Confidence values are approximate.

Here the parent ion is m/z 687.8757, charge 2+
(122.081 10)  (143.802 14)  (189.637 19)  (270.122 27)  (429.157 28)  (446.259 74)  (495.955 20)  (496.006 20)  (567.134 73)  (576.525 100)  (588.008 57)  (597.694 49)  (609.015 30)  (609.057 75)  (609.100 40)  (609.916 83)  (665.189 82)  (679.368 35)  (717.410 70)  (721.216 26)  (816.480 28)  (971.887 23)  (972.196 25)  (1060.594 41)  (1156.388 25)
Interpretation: QWMIVGTLPTTK
Assignment confidence: 0.90
Alternative assignments: n/a
Mods: none | Precursor error: -0.6 ppm | Explained intensity: 26% | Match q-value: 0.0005 | Neutral mass: 1373.737 Da
Labelled peaks: 446.26 -> y4; 717.41 -> y7; 1060.59 -> y10; 679.37 -> precursor-NH3++; 816.48 -> y8; 429.16 -> b3-NH3

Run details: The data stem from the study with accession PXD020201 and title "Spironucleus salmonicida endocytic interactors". The sample under study is from Spironucleus salmonicida. Conditions of this sample: extract: native anti-HA co-immunoprecipitation eluate. Proteolysis was carried out with trypsin. Instrument used: Orbitrap Fusion Lumos.